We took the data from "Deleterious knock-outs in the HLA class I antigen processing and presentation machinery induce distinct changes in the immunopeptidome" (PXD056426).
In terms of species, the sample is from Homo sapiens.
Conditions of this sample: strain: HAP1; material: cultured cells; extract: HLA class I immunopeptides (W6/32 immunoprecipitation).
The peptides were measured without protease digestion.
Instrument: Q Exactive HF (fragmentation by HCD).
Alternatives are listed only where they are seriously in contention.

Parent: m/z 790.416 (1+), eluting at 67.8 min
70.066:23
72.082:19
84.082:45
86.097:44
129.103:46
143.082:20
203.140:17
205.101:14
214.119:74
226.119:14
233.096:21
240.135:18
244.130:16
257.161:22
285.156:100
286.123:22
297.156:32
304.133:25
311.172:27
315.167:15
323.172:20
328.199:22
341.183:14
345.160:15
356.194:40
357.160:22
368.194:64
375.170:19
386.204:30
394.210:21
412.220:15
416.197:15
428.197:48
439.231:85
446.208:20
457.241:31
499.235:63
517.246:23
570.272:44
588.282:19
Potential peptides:
1. AAAATMALA - favoured, 80%
2. AAAAATMAL - outside chance, 5%
More than one sequence is compatible with the scan.
Precursor neutral mass: 789.409 Da
Peak labels, taking the likeliest candidate:
| m/z | ion |
|---|---|
| 203.14 | y2 |
| 143.08 | b2 |
| 214.12 | b3 |
| 285.16 | b4 |
| 386.20 | b5 |
| 517.25 | b6 |
| 588.28 | b7 |
| 368.19 | b5-18 |
| 499.24 | b6-18 |
| 570.27 | b7-18 |
| 257.16 | a4 |
| 205.10 | internal TM-28 |
| 226.12 | internal AAT-18 |
| 233.10 | internal TM |
| 244.13 | internal AAT |
| 286.12 | internal ATM-18 |
| 304.13 | internal ATM |
| 315.17 | internal AAAT |
| 375.17 | internal AATM |
| 86.10 | imm L/I |